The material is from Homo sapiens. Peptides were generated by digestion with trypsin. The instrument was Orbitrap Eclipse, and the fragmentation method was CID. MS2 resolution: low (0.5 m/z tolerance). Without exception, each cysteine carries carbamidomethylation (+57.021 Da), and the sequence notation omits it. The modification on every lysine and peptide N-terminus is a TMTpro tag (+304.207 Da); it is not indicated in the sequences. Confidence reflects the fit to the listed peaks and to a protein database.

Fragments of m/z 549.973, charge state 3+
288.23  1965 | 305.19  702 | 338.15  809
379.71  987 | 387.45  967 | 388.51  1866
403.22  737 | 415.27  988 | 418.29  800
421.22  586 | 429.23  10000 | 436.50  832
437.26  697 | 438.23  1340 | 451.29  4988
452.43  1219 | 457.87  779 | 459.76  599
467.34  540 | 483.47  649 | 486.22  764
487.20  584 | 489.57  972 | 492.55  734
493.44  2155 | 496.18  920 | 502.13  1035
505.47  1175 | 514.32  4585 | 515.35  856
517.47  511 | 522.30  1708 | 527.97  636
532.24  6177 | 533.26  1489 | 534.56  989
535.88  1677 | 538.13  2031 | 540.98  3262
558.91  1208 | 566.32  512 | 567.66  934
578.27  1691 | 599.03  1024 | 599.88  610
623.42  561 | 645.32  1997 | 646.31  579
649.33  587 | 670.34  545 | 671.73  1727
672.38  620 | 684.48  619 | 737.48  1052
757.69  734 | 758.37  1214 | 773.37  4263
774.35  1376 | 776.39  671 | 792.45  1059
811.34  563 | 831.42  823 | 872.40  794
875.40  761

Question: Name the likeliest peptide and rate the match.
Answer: LCPTVQLEDIR
P(correct): 99%

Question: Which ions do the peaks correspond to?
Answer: 288.23 -> y2; 403.22 -> y3; 532.24 -> y4; 645.32 -> y5; 773.37 -> y6; 387.45 -> y6(2+); 872.40 -> y7; 535.88 -> y9(2+); 418.29 -> b1; 578.27 -> b2; 776.39 -> b4; 875.40 -> b5; 438.23 -> b5(2+); 558.91 -> b7(2+); 623.42 -> b8(2+); 737.48 -> b10(2+); 758.37 -> b4-H2O; 429.23 -> b5-H2O(2+); 493.44 -> b6-H2O(2+); 533.26 -> y4 M+1; 646.31 -> y5 M+1; 774.35 -> y6 M+1

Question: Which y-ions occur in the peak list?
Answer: y2, y3, y4, y5, y6, y7 and y9.

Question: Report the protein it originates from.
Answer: Transient receptor potential cation channel subfamily V member 2 (TRPV2, Q9Y5S1), residues 280 to 290.

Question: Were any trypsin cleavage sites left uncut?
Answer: None present.

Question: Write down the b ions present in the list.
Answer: b1, b2, b4, b5, b7, b8 and b10.